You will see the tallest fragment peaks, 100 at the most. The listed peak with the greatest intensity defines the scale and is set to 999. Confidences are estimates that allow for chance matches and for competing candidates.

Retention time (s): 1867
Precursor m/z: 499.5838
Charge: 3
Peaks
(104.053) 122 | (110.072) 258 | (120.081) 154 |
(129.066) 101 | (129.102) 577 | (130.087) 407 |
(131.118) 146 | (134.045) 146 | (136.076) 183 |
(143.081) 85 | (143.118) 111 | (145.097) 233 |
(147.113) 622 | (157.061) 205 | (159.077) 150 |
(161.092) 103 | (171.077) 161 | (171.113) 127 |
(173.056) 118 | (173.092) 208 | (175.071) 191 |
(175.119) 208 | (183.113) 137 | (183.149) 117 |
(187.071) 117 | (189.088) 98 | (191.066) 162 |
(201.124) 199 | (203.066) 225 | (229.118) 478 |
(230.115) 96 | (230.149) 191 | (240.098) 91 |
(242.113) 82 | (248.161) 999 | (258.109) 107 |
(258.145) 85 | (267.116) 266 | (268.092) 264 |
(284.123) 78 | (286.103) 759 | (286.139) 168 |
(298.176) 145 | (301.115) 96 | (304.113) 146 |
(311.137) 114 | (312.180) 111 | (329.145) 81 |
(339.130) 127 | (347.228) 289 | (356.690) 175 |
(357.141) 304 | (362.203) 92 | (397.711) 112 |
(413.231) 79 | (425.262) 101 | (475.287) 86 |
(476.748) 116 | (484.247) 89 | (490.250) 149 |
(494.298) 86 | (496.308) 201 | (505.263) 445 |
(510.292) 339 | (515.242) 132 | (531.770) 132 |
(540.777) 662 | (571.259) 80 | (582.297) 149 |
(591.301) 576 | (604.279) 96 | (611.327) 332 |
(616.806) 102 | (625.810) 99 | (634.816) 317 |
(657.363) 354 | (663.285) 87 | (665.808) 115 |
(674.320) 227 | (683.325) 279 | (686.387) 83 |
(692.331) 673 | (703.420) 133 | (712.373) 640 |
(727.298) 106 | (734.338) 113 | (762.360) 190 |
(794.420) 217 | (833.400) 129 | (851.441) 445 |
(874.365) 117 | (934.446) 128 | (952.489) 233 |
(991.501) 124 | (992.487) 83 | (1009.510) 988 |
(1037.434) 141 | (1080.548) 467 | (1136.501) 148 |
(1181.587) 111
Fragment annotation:
147.113: y1 +K
248.161: y2 +T
347.228: y3 +V
510.292: y4 +Y
657.363: y5 +F
794.420: y6 +H
397.711: y6^2+
851.441: y7 +G
952.489: y8 +T
476.748: y8^2+
1009.510: y9 +G
505.263: y9^2+
1080.548: y10 +A
540.777: y10^2+
1181.587: y11 +T
591.301: y11^2+
634.816: y12^2+ +S
692.331: y13^2+ +N[Deamidated]
229.118: b2 +LN[Deamidated]
129.102: y1-18
130.087: y1-17
230.149: y2-18
991.501: y9-18
992.487: y9-17
531.770: y10-18^2+
582.297: y11-18^2+
625.810: y12-18^2+
683.325: y13-18^2+
201.124: a2
129.066: AG internal
145.097: TA-28 internal
159.077: GT internal
161.092: ST-28 internal
171.077: ST-18 internal
173.092: TA internal
175.071: N[Deamidated]S-28 internal
189.088: ST internal
203.066: N[Deamidated]S internal
230.115: TAG internal
286.103: N[Deamidated]ST-18 internal
304.113: N[Deamidated]ST internal
311.137: FY internal
110.072: H immonium
120.081: F immonium
136.076: Y immonium
Putative peptide: LN[Deamidated]STAGTGHFYVTK [99%]
Formula: C67H101N17O22
Intensity explained: 64%
Cleavages seen: 13 of 13
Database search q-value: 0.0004
Observed mass: 1495.730 Da

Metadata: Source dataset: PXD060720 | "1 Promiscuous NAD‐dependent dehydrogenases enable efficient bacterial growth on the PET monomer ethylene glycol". The biological source of the sample is Paracoccus denitrificans SD1. Conditions of this sample: material: cells. Digestion was done with trypsin. The mass spectrometer used was Orbitrap Exploris 480, with HCD as the fragmentation method.